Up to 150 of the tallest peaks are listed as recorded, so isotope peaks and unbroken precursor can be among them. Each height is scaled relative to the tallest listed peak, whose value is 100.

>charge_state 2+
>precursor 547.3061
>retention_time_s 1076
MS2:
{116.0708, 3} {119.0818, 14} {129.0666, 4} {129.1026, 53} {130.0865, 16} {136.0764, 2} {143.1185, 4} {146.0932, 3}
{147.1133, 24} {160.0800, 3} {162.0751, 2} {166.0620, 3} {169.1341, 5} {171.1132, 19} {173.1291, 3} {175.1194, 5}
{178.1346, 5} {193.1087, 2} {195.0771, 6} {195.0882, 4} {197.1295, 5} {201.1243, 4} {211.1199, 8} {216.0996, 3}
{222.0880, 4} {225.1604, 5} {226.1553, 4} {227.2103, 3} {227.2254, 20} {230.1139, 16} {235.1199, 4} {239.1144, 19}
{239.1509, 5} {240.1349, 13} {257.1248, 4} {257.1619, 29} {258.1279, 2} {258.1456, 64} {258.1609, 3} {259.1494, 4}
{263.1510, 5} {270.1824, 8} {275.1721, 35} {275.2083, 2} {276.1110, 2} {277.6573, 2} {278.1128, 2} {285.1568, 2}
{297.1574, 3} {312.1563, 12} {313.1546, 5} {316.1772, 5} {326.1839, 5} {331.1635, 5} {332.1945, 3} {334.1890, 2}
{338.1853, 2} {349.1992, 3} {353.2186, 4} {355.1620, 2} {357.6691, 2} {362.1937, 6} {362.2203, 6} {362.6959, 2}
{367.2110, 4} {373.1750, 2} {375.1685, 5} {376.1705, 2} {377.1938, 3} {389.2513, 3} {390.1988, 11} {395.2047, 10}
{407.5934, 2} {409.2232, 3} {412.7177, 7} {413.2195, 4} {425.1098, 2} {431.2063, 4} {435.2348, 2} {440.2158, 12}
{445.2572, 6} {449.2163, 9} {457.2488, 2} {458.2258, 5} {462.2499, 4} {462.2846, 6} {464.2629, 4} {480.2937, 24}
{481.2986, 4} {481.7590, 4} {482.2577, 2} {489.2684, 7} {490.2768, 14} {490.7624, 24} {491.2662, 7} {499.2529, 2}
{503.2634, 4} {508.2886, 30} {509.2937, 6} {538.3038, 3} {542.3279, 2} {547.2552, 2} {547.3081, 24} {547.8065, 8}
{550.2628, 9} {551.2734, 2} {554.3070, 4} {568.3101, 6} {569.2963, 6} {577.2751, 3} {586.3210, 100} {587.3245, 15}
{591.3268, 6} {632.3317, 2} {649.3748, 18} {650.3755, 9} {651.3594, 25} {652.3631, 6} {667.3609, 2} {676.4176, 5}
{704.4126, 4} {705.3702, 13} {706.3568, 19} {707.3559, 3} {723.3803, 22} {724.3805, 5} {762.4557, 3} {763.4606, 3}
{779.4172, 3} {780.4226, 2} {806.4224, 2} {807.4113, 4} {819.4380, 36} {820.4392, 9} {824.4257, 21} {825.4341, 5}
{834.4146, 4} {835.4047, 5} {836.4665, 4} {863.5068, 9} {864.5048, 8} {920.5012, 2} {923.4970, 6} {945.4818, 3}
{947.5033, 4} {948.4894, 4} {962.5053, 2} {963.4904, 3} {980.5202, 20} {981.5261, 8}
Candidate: IGVTHPVDQK, 0.99
Mass error: +4.5 ppm | Backbone bonds with an ion: 9 of 9 | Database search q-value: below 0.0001 | Protein: Ankyrin repeat, SAM and basic leucine zipper domain-containing protein 1 (asz1, Q7ZUY1) | Taxon: Danio rerio | Residues whose order the peaks leave open: none
Identified fragments:
147.1133: y1
275.1721: y2
390.1988: y3
489.2684: y4
586.3210: y5
723.3803: y6
362.1937: y6^2
824.4257: y7
412.7177: y7^2
923.4970: y8
462.2499: y8^2
980.5202: y9
490.7624: y9^2
171.1132: b2
270.1824: b3
508.2886: b5
704.4126: b7
819.4380: b8
947.5033: b9
129.1026: y1-H2O
130.0865: y1-NH3
257.1619: y2-H2O
258.1456: y2-NH3
373.1750: y3-NH3
568.3101: y5-H2O
569.2963: y5-NH3
705.3702: y6-H2O
706.3568: y6-NH3
806.4224: y7-H2O
962.5053: y9-H2O
963.4904: y9-NH3
481.7590: y9-H2O^2
353.2186: b4-H2O
490.2768: b5-H2O
143.1185: a2
480.2937: a5
676.4176: a7
538.3038: precursor-H2O^2
547.3081: precursor^2
169.1341: internal PV-CO
173.1291: internal VT-CO
197.1295: internal PV
201.1243: internal VT
211.1199: internal TH-CO
235.1199: internal HP
239.1144: internal TH
312.1563: internal PVD
334.1890: internal HPV
338.1853: internal VTH
395.2047: internal GVTH
435.2348: internal VTHP
440.2158: internal PVDQ
449.2163: internal HPVD
259.1494: y2-NH3+i
362.6959: y6^2+i
413.2195: y7^2+i
481.2986: a5+i
482.2577: y9-H2O^2+i
491.2662: y9^2+i
509.2937: b5+i
547.8065: precursor^2+i
587.3245: y5+i
707.3559: y6-NH3+i
724.3805: y6+i
820.4392: b8+i
825.4341: y7+i
981.5261: y9+i

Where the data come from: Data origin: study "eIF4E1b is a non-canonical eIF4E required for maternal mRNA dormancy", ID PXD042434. Organism: Danio rerio. The proteins were cleaved with trypsin. The spectra were recorded with HCD fragmentation.